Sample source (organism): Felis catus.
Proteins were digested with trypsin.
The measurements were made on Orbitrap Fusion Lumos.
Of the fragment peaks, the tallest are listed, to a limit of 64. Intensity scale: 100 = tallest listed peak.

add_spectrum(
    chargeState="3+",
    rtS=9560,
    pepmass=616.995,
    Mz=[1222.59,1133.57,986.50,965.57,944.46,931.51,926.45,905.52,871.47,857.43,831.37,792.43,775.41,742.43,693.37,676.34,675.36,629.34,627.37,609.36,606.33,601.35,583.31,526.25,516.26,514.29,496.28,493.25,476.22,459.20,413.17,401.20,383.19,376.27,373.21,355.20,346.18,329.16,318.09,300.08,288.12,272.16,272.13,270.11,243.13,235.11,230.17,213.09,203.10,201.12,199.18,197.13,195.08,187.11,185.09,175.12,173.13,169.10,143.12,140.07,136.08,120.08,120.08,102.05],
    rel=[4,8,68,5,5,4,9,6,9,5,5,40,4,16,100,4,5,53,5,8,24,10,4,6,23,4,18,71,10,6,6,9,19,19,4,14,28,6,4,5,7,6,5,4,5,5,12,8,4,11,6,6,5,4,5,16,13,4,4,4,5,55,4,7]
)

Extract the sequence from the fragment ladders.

The precursor has m/z 616.995 and charge 3+, which gives a neutral mass of 1847.963 Da.

We read the y series from the C-terminus, starting from water plus a proton (19.018):
y1 175.12: +156.10 = R
y3 346.18: +171.06 = a gap, perhaps G + N
y4 493.25: +147.07 = F
y5 606.33: +113.08 = L/I
y6 693.37: +87.04 = S
y7 792.43: +99.06 = V
y8 905.52: +113.09 = L/I
y? 1222.59: +317.07 = a gap of unknown composition
MH+ exceeds the last y ion by 626.38, corresponding to a gap of unknown composition

b ladder as read from the N-terminus, with a proton (1.007) as the base:
b? 288.12: +287.11 = a gap, perhaps T + W
b? 401.20: +113.08 = L/I
b? 514.29: +113.09 = L/I
b? 627.37: +113.08 = L/I
b? 857.43: +230.06 = maybe D + D
b? 944.46: +87.03 = S

Combined: [287.11]LLL[230.06]SLVSLF[171.06]R. These steps give only the mass of each gap. Any L could be I.

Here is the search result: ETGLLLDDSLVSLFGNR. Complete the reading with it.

- ETG: calculated 287.112, observed 287.11
- DD: calculated 230.054, observed 230.06
- GN: calculated 171.064, observed 171.06
Calculated mass 1847.963 Da; observed 1847.963 Da.

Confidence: very high, 99%
Peak identities: 102.05 a(1)+ | 120.08 imm(F) | 169.10 VS-H2O internal | 173.13 SL-CO internal | 175.12 y(1)+ | 187.11 VS internal | 201.12 SL internal | 203.10 a(2)+ | 213.09 b(2)-H2O+ | 270.11 b(3)-H2O+ | 272.13 y(2)-NH3+ | 272.16 TGL internal | 288.12 b(3)+ | 300.08 DDS-H2O internal | 318.09 DDS internal | 329.16 y(3)-NH3+ | 346.18 y(3)+ | 373.21 a(4)+ | 383.19 b(4)-H2O+ | 401.20 b(4)+ | 476.22 y(4)-NH3+ | 493.25 y(4)+ | 496.28 b(5)-H2O+ | 514.29 b(5)+ | 606.33 y(5)+ | 609.36 b(6)-H2O+ | 627.37 b(6)+ | 675.36 y(6)-H2O+ | 676.34 y(6)-NH3+ | 693.37 y(6)+ | 775.41 y(7)-NH3+ | 792.43 y(7)+ | 857.43 b(8)+ | 905.52 y(8)+ | 926.45 b(9)-H2O+ | 944.46 b(9)+ | 1222.59 y(11)+